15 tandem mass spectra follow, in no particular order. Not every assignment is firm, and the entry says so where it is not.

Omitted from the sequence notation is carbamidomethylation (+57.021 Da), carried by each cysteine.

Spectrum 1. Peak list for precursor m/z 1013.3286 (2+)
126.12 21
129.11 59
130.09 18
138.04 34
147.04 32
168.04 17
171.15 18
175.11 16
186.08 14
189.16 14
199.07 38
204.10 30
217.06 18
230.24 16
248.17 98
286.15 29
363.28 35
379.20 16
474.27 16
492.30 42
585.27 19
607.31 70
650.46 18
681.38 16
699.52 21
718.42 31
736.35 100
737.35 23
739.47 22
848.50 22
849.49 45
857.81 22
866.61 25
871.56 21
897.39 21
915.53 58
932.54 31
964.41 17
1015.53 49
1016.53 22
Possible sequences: unidentified

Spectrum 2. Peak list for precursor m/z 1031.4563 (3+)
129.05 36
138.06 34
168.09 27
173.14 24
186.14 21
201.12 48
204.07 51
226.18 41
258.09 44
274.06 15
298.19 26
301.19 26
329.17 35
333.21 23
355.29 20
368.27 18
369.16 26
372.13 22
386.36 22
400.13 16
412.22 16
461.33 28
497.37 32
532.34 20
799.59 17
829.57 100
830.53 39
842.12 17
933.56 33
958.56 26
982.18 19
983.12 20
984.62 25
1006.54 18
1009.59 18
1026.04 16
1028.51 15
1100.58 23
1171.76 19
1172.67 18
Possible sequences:
1) AEGAATEEEGT(+79.97)PKESEPQAAAEPAEAKEGK (uncertain)
2) AEGAATEEEGTPKES(+79.97)EPQAAAEPAEAKEGK (outside chance)
3) AEGAAT(+79.97)EEEGTPKESEPQAAAEPAEAKEGK (outside chance)
The peaks do not settle the modification site.
Taxon: Homo sapiens
Identified fragments under the best match:
m/z 829.57: y8
m/z 204.07: y2
m/z 201.12: b2
m/z 258.09: b3
m/z 830.53: y8 isotope
m/z 129.05: y1-H2O
m/z 329.17: b4
m/z 461.33: y4
m/z 958.56: y9
m/z 301.19: a4
m/z 173.14: a2
m/z 1100.58: y11
m/z 333.21: y3
m/z 186.14: y2-H2O
m/z 983.12: b29+++
m/z 532.34: y5
m/z 1171.76: y12
m/z 400.13: b5
m/z 1028.51: b11-H3PO4

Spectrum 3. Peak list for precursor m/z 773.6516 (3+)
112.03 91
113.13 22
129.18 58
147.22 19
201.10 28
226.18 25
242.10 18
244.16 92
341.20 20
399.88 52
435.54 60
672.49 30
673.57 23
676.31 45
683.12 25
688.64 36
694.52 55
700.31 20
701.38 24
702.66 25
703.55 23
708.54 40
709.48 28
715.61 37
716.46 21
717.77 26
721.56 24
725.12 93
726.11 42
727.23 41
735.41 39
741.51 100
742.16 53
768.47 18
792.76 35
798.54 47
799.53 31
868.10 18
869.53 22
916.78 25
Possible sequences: unidentified

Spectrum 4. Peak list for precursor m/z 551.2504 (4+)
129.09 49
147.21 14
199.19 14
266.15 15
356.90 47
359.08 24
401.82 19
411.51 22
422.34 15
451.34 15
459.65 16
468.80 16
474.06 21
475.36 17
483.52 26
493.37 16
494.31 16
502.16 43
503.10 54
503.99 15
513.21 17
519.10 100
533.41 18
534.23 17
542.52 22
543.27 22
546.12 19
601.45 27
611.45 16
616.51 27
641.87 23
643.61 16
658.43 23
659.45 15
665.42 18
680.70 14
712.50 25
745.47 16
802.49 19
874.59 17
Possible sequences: unassigned

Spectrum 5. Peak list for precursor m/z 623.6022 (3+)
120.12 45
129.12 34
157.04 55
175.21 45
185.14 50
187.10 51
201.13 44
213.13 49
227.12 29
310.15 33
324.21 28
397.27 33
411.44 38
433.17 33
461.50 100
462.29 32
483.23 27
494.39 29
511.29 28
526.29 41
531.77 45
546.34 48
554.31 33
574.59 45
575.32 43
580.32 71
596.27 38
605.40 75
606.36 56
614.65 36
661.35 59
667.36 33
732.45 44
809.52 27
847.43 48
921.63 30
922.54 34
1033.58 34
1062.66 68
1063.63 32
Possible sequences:
1) AEAAAS(+79.97)ALADADADLEER (secure)
Calculated mass: 1867.7837 Da
Precursor mass error: +0.6 ppm
Intensity explained: 26%
Taxon: Homo sapiens
Identified fragments:
m/z 661.35: y5
m/z 847.43: y7
m/z 546.34: y4
m/z 175.21: y1
m/z 732.45: y6
m/z 201.13: b2
m/z 1033.58: y9
m/z 667.36: b8-H3PO4
m/z 433.17: y3
m/z 554.31: b7-H3PO4
m/z 483.23: b6-H3PO4

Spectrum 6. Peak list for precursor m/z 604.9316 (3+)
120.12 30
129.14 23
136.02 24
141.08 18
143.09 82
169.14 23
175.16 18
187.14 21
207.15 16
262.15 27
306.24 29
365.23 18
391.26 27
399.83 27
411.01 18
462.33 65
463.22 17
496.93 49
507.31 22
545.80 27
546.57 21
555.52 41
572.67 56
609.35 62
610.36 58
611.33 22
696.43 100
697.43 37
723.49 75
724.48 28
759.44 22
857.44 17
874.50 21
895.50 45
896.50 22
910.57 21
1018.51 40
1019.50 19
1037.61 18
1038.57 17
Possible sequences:
1) AVTHTS(+79.97)PEDVSFAESR (favoured)
2) AVTHT(+79.97)SPEDVSFAESR (outside chance)
3) AVT(+79.97)HTSPEDVSFAESR (outside chance)
The peaks do not settle the modification site.
Taxon: Homo sapiens
Identified fragments under the best match:
m/z 696.43: y6
m/z 143.09: a2
m/z 462.33: y4
m/z 609.35: y5
m/z 572.67: precursor-H3PO4+++
m/z 1018.51: b9
m/z 697.43: y6 isotope
m/z 120.12: immonium F
m/z 262.15: y2
m/z 391.26: y3
m/z 910.57: y8
m/z 175.16: y1
m/z 463.22: y4 isotope

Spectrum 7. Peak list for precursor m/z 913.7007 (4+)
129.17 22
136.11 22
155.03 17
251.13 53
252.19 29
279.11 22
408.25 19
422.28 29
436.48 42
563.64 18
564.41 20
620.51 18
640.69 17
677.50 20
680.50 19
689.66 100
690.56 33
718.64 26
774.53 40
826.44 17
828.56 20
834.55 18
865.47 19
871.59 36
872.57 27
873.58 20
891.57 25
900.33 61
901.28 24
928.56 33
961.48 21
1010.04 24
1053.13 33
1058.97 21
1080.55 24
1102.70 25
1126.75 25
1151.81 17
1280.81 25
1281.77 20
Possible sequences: unidentified

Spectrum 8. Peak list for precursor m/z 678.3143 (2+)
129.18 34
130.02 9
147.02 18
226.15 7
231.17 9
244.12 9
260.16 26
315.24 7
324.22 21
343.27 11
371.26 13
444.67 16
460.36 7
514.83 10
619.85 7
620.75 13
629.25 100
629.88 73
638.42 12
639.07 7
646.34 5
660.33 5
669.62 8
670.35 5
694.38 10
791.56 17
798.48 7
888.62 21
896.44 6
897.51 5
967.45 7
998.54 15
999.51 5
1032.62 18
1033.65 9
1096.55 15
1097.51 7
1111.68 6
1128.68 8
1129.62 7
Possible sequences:
1) RS(+79.97)PTSTGEAELK (probable)
Calculated mass: 1354.6130 Da
Precursor mass error: +0.8 ppm
Intensity explained: 55%
Taxon: Homo sapiens
Identified fragments:
m/z 629.25: precursor-H3PO4++
m/z 129.18: a1
m/z 260.16: y2
m/z 324.22: b2
m/z 1032.62: y10
m/z 147.02: y1
m/z 1096.55: b10
m/z 998.54: b10-H3PO4
m/z 371.26: y3-H2O
m/z 1033.65: y10 isotope
m/z 460.36: y4
m/z 1097.51: b10 isotope
m/z 967.45: b9
m/z 798.48: b8-H3PO4
m/z 226.15: b2-H3PO4
m/z 896.44: b8
m/z 1111.68: b11-H3PO4
m/z 646.34: y6
m/z 999.51: b10-H3PO4 isotope

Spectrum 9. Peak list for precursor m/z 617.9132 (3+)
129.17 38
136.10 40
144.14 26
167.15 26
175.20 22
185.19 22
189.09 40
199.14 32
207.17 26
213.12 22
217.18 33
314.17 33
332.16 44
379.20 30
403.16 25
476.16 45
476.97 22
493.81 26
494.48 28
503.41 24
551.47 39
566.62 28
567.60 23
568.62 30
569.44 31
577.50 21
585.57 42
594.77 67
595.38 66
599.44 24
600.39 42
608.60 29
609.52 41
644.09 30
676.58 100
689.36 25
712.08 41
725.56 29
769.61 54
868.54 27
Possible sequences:
1) DTDAYSDLS(+79.97)DGEKEAR (secure)
Calculated mass: 1850.7207 Da
Precursor mass error: -1.6 ppm
Intensity explained: 52%
Taxon: Homo sapiens
Identified fragments:
m/z 676.58: y12-H3PO4++
m/z 769.61: y14-H3PO4++
m/z 332.16: b3
m/z 585.57: precursor-H3PO4+++
m/z 600.39: y10++
m/z 712.08: y13-H3PO4++
m/z 189.09: a2
m/z 136.10: immonium Y
m/z 551.47: y10-H3PO4++
m/z 314.17: b3-H2O
m/z 217.18: b2
m/z 199.14: b2-H2O
m/z 644.09: y11++
m/z 725.56: y12++
m/z 493.81: y9-H3PO4++
m/z 689.36: y6
m/z 403.16: b4
m/z 503.41: y4
m/z 175.20: y1

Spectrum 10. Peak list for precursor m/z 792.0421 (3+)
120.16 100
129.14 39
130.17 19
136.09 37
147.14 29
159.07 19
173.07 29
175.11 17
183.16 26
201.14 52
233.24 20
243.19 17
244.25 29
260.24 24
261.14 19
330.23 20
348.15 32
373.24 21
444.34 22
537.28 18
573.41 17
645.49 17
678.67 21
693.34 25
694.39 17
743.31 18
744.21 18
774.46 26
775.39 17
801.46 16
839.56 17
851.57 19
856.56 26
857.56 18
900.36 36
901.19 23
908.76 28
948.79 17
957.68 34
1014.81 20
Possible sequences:
1) EAFLNTEDKGDSLDS(+79.97)VEALIK (probable)
2) EAFLNTEDKGDS(+79.97)LDSVEALIK (outside chance)
The peaks do not settle the modification site.
Calculated mass: 2373.0989 Da
Precursor mass error: +2.4 ppm
Intensity explained: 61%
Taxon: Homo sapiens
Identified fragments under the best match:
m/z 120.16: immonium F
m/z 201.14: b2
m/z 129.14: y1-H2O
m/z 900.36: y16++
m/z 957.68: y17++
m/z 348.15: b3
m/z 147.14: y1
m/z 173.07: a2
m/z 908.76: y17-H3PO4++
m/z 183.16: b2-H2O
m/z 856.56: y8-H3PO4
m/z 260.24: y2
m/z 444.34: y4
m/z 373.24: y3
m/z 330.23: b3-H2O
m/z 851.57: y16-H3PO4++
m/z 857.56: y8-H3PO4 isotope
m/z 645.49: b12-H2O++
m/z 243.19: y2-NH3
m/z 573.41: y5
m/z 839.56: y7

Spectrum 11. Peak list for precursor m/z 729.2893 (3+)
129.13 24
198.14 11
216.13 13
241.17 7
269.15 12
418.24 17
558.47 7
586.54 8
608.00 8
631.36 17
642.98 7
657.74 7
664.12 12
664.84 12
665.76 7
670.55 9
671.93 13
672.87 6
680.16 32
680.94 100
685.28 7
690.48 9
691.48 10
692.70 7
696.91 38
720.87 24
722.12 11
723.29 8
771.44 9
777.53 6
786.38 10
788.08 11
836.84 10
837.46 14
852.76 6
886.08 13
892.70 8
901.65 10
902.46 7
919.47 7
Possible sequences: no peptide assigned

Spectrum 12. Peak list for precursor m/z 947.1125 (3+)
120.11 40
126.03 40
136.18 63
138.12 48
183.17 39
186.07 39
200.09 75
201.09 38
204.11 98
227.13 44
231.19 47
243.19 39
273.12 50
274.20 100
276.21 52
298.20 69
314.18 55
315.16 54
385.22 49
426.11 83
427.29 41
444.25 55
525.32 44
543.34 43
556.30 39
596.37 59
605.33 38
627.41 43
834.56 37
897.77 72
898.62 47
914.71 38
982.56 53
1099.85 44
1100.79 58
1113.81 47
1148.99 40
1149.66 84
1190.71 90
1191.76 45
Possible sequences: unidentified

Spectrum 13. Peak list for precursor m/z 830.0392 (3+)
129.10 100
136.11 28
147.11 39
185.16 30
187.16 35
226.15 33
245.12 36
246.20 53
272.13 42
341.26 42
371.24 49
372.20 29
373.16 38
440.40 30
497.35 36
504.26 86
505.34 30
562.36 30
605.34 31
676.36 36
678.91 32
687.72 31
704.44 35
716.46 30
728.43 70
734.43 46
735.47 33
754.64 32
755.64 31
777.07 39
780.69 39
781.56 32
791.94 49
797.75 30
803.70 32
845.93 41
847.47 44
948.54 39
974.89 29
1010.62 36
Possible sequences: unknown

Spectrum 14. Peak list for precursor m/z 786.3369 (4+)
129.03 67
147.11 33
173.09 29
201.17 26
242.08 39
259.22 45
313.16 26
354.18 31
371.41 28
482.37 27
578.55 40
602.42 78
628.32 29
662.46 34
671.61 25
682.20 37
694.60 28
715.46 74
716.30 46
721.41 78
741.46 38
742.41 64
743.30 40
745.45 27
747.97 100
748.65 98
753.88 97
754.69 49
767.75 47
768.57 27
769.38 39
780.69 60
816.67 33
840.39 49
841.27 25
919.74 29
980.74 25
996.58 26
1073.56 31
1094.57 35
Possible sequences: unidentified

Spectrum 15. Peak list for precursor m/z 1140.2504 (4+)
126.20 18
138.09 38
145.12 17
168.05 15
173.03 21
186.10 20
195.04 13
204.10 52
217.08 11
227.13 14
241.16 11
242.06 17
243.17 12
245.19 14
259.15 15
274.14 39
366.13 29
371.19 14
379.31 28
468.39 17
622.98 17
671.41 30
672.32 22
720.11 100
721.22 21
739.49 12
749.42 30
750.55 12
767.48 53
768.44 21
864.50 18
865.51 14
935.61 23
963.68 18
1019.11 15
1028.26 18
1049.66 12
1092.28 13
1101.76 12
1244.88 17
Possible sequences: no confident match

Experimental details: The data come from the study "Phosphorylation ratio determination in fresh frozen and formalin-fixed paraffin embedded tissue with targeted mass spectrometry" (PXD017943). Sample: Homo sapiens. Acquired on Orbitrap Fusion Lumos. MS2 resolution: low (0.5 m/z tolerance).